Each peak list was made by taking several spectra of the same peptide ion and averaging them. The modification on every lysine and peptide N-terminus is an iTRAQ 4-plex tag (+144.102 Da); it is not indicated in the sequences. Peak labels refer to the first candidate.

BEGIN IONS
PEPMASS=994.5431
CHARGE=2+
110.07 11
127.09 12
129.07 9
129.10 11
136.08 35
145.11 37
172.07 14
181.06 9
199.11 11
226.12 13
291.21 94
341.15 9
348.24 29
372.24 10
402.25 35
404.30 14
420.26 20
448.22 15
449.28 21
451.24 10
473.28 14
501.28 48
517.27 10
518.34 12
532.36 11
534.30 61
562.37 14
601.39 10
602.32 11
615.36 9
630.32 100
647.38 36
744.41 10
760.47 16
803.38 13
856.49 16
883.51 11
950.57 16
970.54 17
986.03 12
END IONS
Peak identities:
145.11	cleaved tag
291.21	y1
372.24	b2
402.25	y2-18
420.26	y2
473.28	a3
501.28	b3
517.27	y3-17
534.30	y3
602.32	a4
630.32	b4
647.38	y4
744.41	y11^2
760.47	y5
856.49	b6
970.54	b7
986.03	parent-17^2
Candidate: LNEELLNEELLNEK
Estimated probability: 0.99
Other candidates: n/a
Mods: only the fixed ones
Molecular formula: C81[13C]6H146N20[15N]2O30
Monoisotopic mass: 1987.0717 Da
Intensity explained: 63%

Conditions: Sample: Plasmodium falciparum. Spectra were acquired by HCD fragmentation.